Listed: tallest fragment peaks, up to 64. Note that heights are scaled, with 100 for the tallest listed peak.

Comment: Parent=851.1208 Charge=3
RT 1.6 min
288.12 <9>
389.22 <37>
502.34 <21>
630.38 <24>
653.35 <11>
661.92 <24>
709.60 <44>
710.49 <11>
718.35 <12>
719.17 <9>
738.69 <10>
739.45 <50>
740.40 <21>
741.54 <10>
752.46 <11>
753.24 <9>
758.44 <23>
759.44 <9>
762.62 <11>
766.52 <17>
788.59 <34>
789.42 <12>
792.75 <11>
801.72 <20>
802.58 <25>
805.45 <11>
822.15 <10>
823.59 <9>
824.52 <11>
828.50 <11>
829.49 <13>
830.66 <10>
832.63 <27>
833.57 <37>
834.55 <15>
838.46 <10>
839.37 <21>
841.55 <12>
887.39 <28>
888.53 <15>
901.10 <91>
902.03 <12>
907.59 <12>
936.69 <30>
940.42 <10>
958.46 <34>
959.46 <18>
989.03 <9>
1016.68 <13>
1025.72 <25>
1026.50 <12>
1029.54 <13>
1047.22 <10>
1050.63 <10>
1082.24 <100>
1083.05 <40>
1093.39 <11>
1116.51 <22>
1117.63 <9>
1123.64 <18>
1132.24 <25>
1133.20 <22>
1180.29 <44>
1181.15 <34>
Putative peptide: VPLSNDIPAWQTLSAAEQQLTIR
Confidence in the match: 0.99
Chemical formula: C113H183N31O36 | Explained intensity: 47%
Peak annotations: y2 (288.12), y3 (389.22), y4 (502.34), y5 (630.38), b12^2 (661.92), b13-H2O^2 (709.60), b13^2 (718.35), b7 (739.45), y6 (758.44), y6 isotope (759.44), b15-H2O^2 (788.59), y7 (887.39), y7 isotope (888.53), y8 (958.46), y8 isotope (959.46), b19-H2O^2 (1016.68), b19^2 (1025.72), y9 (1029.54), b20^2 (1082.24), y10 (1116.51), y10 isotope (1117.63), b21-H2O^2 (1123.64), b22-H2O^2 (1180.29)

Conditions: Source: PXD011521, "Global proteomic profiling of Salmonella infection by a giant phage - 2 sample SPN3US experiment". Proteolysis was carried out with trypsin. The instrument was LTQ Orbitrap Velos. Low-resolution MS/MS; allow 0.5 m/z on fragment masses.